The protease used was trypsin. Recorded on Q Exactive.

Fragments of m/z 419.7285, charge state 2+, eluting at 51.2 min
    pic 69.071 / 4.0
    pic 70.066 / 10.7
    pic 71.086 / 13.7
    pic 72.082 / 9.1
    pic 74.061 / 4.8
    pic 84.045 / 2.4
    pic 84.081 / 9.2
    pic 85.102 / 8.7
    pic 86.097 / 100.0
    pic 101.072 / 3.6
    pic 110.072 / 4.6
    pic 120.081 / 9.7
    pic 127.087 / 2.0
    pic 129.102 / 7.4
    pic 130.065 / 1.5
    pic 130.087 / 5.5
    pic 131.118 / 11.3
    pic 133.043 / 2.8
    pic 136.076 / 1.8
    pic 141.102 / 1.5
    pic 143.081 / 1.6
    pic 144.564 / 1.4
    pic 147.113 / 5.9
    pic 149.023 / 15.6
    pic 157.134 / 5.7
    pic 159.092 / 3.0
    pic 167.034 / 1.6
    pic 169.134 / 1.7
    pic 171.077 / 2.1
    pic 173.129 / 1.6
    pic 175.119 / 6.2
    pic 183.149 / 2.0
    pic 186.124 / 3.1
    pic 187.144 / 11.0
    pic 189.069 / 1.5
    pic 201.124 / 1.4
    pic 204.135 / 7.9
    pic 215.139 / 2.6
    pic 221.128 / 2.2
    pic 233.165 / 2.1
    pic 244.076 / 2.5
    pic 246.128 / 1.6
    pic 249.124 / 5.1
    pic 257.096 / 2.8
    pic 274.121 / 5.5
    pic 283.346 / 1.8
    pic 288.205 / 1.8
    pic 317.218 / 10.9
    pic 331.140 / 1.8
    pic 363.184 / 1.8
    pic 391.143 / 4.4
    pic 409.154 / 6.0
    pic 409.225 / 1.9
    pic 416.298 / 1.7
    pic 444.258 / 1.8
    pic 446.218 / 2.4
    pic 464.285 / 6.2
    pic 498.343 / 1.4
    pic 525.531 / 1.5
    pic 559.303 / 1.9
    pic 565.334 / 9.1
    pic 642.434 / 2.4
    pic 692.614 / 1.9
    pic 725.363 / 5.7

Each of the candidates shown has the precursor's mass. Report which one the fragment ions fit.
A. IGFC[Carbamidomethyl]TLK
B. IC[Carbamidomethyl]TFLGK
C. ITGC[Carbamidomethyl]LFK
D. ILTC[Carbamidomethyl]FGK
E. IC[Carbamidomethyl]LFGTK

It is B, IC[Carbamidomethyl]TFLGK. The b and y ions that match come to 3 for A, 8 for B, 4 for C, 4 for D and 5 for E.

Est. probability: 99%
Fragment assignments: 147.113 (y1) | 204.135 (y2) | 317.218 (y3) | 464.285 (y4) | 565.334 (y5) | 725.363 (y6) | 363.184 (y6^2) | 274.121 (b2) | 129.102 (y1-H2O) | 130.087 (y1-NH3) | 186.124 (y2-H2O) | 246.128 (a2) | 221.128 (TF-CO internal) | 249.124 (TF internal) | 391.143 (C[Carbamidomethyl]TF-H2O internal) | 409.154 (C[Carbamidomethyl]TF internal) | 74.061 (Imm-T) | 84.081 (Imm-K-NH3) | 86.097 (Imm-L/I) | 120.081 (Imm-F) | 133.043 (Imm-C(cam))